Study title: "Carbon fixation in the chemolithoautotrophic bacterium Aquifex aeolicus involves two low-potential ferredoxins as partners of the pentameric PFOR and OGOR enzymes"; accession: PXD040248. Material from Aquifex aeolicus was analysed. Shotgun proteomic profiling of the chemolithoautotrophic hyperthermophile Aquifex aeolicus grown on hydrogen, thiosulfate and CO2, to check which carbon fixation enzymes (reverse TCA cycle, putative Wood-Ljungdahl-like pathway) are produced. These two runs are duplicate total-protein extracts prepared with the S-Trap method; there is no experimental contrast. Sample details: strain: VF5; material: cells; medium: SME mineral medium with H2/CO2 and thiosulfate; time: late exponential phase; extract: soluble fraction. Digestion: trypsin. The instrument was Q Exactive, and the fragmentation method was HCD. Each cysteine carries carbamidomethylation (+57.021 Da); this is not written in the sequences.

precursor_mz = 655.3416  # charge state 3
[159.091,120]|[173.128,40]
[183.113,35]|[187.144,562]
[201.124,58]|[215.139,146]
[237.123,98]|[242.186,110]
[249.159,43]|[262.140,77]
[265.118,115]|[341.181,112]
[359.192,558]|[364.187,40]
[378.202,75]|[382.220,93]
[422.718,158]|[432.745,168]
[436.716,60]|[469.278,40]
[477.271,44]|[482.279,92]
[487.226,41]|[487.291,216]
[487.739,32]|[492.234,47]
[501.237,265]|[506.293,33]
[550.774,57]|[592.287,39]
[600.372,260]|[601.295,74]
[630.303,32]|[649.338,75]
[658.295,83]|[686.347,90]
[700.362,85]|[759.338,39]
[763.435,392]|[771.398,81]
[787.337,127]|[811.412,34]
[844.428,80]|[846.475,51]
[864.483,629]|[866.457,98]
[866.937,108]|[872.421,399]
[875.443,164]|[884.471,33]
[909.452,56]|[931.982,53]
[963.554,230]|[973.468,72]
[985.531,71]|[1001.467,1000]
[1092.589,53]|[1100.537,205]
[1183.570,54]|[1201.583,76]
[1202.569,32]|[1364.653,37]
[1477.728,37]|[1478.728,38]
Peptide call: TLEREGWEVTYLKPDK
Confidence in the match: almost certain, 99%
Error: -1.1 ppm
Protein: cysteine desulfurase (nifS2, O66947)
Taxon: Aquifex aeolicus
Measured neutral mass: 1963.003 Da
Fragment assignments: 262.140 y(2) +DK; 359.192 y(3) +P; 487.291 y(4) +K; 600.372 y(5) +L; 763.435 y(6) +Y; 382.220 y(6) 2+; 864.483 y(7) +T; 432.745 y(7) 2+; 963.554 y(8) +V; 482.279 y(8) 2+; 1092.589 y(9) +E; 875.443 y(14) 2+; 931.982 y(15) 2+ +L; 215.139 b(2) +TL; 686.347 b(6); 872.421 b(7) +W; 436.716 b(7) 2+; 1001.467 b(8) +E; 501.237 b(8) 2+; 1100.537 b(9) +V; 550.774 b(9) 2+; 1201.583 b(10) +T; 601.295 b(10) 2+; 1364.653 b(11) +Y; 1477.728 b(12) +L; 909.452 b(15) 2+ +KPD; 341.181 y(3)-H2O; 469.278 y(4)-H2O; 846.475 y(7)-H2O; 866.937 y(14)-NH3 2+; 492.234 b(8)-H2O 2+; 1183.570 b(10)-H2O; 592.287 b(10)-H2O 2+; 187.144 a(2); 844.428 a(7); 973.468 a(8); 649.338 p-H2O 3+; 173.128 VT-CO internal; 183.113 VT-H2O internal; 201.124 VT internal; 237.123 TY-CO internal; 242.186 LK internal; 265.118 TY internal; 364.187 VTY internal; 378.202 TYL internal; 477.271 VTYL internal; 159.091 immonium W; 1478.728 b(12) isotope